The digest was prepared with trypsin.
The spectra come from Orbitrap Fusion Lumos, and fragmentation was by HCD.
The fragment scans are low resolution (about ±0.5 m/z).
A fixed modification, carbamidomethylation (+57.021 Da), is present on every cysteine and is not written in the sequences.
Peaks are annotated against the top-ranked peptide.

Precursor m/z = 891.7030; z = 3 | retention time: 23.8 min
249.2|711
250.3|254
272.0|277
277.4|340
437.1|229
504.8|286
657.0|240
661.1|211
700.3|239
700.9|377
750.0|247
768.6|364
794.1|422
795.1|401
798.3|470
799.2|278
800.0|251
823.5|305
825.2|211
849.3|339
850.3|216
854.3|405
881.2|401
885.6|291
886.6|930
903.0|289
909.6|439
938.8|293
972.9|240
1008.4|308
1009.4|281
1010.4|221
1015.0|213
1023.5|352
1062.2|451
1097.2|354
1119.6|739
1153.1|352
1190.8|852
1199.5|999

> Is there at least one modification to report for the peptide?
None.

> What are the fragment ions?
272.0: y2
1008.4: y8
504.8: y8++
657.0: y11++
700.3: y12++
750.0: y13++
823.5: y14++
881.2: y15++
1062.2: y18++
854.3: y21+++
277.4: b2
437.1: b3
249.2: a2
798.3: y6 or b6
938.8: y16++ or b16++

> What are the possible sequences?
IYCNSCDDFVSCGSPITQHCPR
Probability correct: 0.99

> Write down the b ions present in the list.
b2 and b3.

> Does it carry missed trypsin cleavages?
No missed cleavages.

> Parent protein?
UPAR/Ly6 domain-containing protein (CELE_F55B11.4, O17890), residues 18 to 39.

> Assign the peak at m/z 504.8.
The peak at m/z 504.8 is the ion y8++, which here means the last 8 residues (PITQHCPR), charge 2+.